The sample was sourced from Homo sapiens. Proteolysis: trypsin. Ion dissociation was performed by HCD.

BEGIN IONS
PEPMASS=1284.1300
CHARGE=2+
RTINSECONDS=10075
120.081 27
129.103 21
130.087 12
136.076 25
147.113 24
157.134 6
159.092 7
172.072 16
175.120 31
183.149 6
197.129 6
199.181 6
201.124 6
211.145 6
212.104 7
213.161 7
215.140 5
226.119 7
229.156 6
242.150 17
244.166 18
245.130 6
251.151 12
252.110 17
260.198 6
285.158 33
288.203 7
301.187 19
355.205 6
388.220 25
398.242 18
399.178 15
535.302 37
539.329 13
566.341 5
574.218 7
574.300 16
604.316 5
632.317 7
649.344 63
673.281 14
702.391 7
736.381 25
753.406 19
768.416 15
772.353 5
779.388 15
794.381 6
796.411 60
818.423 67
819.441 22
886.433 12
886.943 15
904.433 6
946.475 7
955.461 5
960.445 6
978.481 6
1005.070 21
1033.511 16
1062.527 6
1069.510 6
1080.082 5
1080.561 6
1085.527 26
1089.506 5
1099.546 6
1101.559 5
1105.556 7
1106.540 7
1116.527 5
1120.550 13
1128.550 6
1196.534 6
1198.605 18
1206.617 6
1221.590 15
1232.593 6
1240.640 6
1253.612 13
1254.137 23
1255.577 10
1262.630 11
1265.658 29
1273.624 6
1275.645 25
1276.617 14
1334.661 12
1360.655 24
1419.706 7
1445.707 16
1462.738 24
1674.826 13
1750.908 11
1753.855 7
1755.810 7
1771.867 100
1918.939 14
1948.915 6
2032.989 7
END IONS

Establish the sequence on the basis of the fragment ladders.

Precursor m/z = 1284.1300, charge = 2+, neutral mass = 2566.245 Da.

y ions read from the C-terminal end; the starting point is water plus a proton (19.018):
y1 147.113: +128.095 = K
y2 244.166: +97.053 = P
y3 301.187: +57.021 = G
y4 388.220: +87.033 = S
y5 574.300: +186.080 = W
y7 818.423: +244.123 = a gap consistent with F + P, or L/I + M
y? 946.475: +128.052 = a gap consistent with Q, or A + G
y? 1033.511: +87.036 = S
y? 1120.550: +87.039 = S
y? 1221.590: +101.040 = T
y? 1334.661: +113.071 = L/I
y? 1462.738: +128.077 = Q
y? 1674.826: +212.088 = a gap consistent with D + P
y? 1771.867: +97.041 = P
y? 1918.939: +147.072 = F
y? 2032.989: +114.050 = N
Last y ion to MH+: 534.26 = a stretch of undetermined residues

b-ion series, N-terminus onward, starting at 1.007 (a proton):
b? 172.072: +171.065 = a gap consistent with G + N
b? 285.158: +113.086 = L/I
b? 398.242: +113.084 = L/I
b? 535.302: +137.060 = H
b? 649.344: +114.042 = N
b? 796.411: +147.067 = F
b? 1105.556: +309.145 = a stretch of undetermined residues

That gives [171.065]LLHNFP[212.088]QLTSS[128.052][244.123]WSGPK; these steps do not settle the rest. L stands for leucine or isoleucine, which have the same mass.

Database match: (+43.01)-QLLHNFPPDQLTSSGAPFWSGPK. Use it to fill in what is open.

171.065 = (+43.01)-Q (calculated 171.064)
212.088 = PD (calculated 212.080)
128.052 = GA (calculated 128.059)
244.123 = PF (calculated 244.121)
The whole peptide comes to 2566.260 Da, against 2566.245 measured.

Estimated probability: 0.90
Ions assigned: 147.11 (y1 +K), 244.17 (y2 +P), 301.19 (y3 +G), 388.22 (y4 +S), 574.30 (y5 +W), 818.42 (y7 +PF), 946.48 (y9 +GA), 1033.51 (y10 +S), 1120.55 (y11 +S), 1221.59 (y12 +T), 1334.66 (y13 +L), 1462.74 (y14 +Q), 1674.83 (y16 +PD), 1771.87 (y17 +P), 886.43 (y17(2+)), 1918.94 (y18 +F), 2032.99 (y19 +N), 1085.53 (y20(2+) +H), 1198.61 (y22(2+) +LL), 172.07 (b1 +(+43.01)-Q), 285.16 (b2 +L), 398.24 (b3 +L), 535.30 (b4 +H), 649.34 (b5 +N), 796.41 (b6 +F), 1105.56 (b9 +PPD), 129.10 (y1-H2O), 130.09 (y1-NH3), 1445.71 (y14-NH3), 1753.86 (y17-H2O), 632.32 (b5-NH3), 779.39 (b6-NH3), 768.42 (a6), 1275.65 (precursor-NH3(2+)), 197.13 (int. LT-H2O), 215.14 (int. LT), 226.12 (int. GAP), 242.15 (int. QL), 245.13 (int. FP), 251.15 (int. LH), 252.11 (int. HN), 399.18 (int. HNF), 120.08 (imm. F), 159.09 (imm. W), 886.94 (y17(2+) 13C)